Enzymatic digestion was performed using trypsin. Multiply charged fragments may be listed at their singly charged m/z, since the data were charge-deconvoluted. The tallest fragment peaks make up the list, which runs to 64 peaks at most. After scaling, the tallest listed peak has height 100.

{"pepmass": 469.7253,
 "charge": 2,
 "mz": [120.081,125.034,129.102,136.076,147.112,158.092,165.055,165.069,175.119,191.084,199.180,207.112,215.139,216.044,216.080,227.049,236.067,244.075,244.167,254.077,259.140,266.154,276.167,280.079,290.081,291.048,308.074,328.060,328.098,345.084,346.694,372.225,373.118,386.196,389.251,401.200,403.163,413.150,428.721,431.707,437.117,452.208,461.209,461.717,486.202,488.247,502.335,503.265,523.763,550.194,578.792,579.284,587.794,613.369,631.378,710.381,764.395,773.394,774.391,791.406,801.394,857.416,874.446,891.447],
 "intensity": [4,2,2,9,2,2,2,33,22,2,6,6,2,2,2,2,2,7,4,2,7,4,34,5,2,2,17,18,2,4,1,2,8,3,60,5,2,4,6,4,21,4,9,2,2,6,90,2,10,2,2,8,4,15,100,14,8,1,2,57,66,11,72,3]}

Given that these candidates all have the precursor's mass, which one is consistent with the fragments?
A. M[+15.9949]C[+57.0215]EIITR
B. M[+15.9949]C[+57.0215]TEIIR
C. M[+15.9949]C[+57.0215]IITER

Option A. How many b and y ions match? 8 for A, 4 for B and 4 for C.

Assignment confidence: 99%
Ions assigned: 158.092 is y1-17; 175.119 is y1; 215.139 is int IT; 244.075 is b2-64; 259.140 is y2-17; 276.167 is y2; 280.079 is a2; 290.081 is int C[+57.0215]E; 308.074 is b2; 372.225 is y3-17; 373.118 is b3-64; 389.251 is y3; 403.163 is int C[+57.0215]EI; 437.117 is b3; 461.209 is prec-17^2; 486.202 is b4-64; 502.335 is y4; 613.369 is y5-18; 631.378 is y5; 773.394 is y6-18; 791.406 is y6